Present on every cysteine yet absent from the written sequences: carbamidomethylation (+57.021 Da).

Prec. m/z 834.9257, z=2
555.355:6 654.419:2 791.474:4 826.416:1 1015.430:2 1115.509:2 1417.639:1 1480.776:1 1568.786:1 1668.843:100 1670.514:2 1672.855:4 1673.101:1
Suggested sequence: TSDSEASTVHVPLVAR
Assignment confidence: strong, 90%
Mods: none
Formula: C70H117N21O26
Calculated monoisotopic mass: 1667.8479 Da
Precursor mass error: -6.6 ppm
Share of listed intensity explained: 91%
Bonds covered: 4 of 15
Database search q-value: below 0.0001
Taxon: Periconia digitata
Neutral mass: 1667.837 Da
Stretches of unproven order: T1-S2, D3-V9, P12-R16
Peak identities:
mz,ion
555.36,y5
654.42,y6
791.47,y7
826.42,p-NH3++
1015.43,b10
1480.78,y14
1668.84,p

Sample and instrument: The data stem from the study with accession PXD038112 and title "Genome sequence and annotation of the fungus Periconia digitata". The sample derives from Periconia digitata. For digestion, trypsin was used. The measurements were made on timsTOF Pro.